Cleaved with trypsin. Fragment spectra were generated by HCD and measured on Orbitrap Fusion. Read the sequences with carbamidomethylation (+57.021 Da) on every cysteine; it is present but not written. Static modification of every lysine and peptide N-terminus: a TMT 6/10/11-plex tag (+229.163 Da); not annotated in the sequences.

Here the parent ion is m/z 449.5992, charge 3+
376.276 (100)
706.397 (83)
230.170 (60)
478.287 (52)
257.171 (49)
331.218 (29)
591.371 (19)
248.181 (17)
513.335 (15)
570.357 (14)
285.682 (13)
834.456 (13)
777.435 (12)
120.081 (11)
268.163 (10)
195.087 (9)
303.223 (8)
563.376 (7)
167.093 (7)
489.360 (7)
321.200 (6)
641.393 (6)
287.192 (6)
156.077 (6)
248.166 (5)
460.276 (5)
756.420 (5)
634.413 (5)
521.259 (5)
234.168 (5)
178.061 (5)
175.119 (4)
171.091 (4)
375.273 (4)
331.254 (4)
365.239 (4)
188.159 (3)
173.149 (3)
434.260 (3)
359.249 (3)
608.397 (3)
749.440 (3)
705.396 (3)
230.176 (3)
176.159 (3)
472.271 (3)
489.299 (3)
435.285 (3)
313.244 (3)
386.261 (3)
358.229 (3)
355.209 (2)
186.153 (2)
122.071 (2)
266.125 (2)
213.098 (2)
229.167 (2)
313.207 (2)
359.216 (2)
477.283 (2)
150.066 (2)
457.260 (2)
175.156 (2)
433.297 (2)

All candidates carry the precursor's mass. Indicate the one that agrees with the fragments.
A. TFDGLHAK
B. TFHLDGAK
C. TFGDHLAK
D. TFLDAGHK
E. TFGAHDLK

It is D, TFLDAGHK. Compare the matched b and y ions: 3 for A, 3 for B, 3 for C, 14 for D and 4 for E.

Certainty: very strong
Peak annotations: 120.08 (immonium F), 167.09 (GH-CO internal), 195.09 (GH internal), 230.17 (tag ion), 257.17 (y2 2+), 266.13 (AGH internal), 285.68 (y3 2+), 303.22 (a1), 321.20 (y4 2+), 331.22 (b1), 359.25 (y1-NH3), 376.28 (y1), 460.28 (b2-H2O), 478.29 (b2), 513.34 (y2), 563.38 (a3), 570.36 (y3), 591.37 (b3), 641.39 (y4), 706.40 (b4), 749.44 (a5), 756.42 (y5), 777.44 (b5), 834.46 (b6)